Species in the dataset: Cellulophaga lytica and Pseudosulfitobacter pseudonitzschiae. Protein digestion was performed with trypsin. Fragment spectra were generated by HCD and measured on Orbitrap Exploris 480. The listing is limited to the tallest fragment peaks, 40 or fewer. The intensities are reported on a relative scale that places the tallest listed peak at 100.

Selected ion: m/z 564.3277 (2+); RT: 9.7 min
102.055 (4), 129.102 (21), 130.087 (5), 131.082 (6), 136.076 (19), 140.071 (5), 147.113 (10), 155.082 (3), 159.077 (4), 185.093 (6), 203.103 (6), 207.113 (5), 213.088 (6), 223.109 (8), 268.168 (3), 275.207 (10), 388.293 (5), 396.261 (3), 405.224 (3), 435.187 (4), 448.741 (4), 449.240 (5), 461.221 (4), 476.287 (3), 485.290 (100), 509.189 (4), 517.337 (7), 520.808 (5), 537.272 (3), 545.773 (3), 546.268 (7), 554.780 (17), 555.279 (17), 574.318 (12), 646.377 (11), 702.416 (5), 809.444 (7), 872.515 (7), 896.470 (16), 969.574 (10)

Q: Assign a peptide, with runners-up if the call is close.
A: SAPGLKPVSGSK
Estimated confidence: almost certain, 99%
Also possible: none

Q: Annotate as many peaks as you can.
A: 147.113 -> y(1); 574.318 -> y(6); 702.416 -> y(7); 872.515 -> y(9); 969.574 -> y(10); 485.290 -> y(10)^2+; 520.808 -> y(11)^2+; 159.077 -> b(2); 129.102 -> y(1)-H2O; 130.087 -> y(1)-NH3; 476.287 -> y(10)-H2O^2+; 131.082 -> a(2); 155.082 -> PG internal; 268.168 -> PGL internal; 396.261 -> PGLK internal